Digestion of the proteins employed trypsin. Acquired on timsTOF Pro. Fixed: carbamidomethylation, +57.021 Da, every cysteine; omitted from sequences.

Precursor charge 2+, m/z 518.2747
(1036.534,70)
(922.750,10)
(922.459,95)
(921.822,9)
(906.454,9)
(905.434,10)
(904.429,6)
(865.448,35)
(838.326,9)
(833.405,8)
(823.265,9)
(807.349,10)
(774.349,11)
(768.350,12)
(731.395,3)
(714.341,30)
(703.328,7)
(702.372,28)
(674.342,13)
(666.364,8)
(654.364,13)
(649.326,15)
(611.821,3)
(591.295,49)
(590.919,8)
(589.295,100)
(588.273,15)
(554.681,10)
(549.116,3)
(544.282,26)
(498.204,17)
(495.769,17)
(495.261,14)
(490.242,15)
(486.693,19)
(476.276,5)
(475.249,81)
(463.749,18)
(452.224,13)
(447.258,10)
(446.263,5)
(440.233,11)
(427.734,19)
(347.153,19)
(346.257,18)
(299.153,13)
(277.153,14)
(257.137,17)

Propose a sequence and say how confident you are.
#1 IGYINPGSSK: 99%

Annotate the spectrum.
475.25 y5, 589.30 y6, 702.37 y7, 865.45 y8, 922.46 y9, 447.26 b4, 905.43 y9-NH3, 544.28 b5-NH3, 277.15 int(YI)